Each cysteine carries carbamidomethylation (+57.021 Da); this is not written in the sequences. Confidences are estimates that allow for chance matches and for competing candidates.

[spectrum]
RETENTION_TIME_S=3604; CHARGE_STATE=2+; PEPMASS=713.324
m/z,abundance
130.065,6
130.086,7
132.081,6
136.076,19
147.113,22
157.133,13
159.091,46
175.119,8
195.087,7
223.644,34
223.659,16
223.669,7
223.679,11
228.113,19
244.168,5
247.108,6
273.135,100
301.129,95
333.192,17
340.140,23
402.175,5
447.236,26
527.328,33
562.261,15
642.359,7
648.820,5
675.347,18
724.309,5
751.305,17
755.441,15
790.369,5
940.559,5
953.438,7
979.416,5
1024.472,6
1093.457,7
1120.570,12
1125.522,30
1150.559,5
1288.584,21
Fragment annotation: 273.135 a2 | 301.129 b2 | 159.091 W immonium | 1125.522 y9 | 447.236 y3 | 147.113 y1 | 1288.584 y10 | 136.076 Y immonium | 675.347 y5 | 333.192 y2 | 751.305 b6 | 562.261 y4 | 130.086 y1-NH3 | 1093.457 b9 | 953.438 y7 | 1024.472 y8 | 790.369 y6 | 979.416 b8 | 402.175 b3
Putative peptide: HYTAYDLDNWK, 99%
Formula: C66H88N16O20
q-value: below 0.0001
Measured neutral mass: 1424.633 Da

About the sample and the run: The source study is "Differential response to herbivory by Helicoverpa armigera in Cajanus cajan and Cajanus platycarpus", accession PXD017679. In terms of species, the sample is from Cajanus cajan. Sample conditions: material: leaf. The protein sample was treated with trypsin for digestion. Source instrument: Q Exactive HF.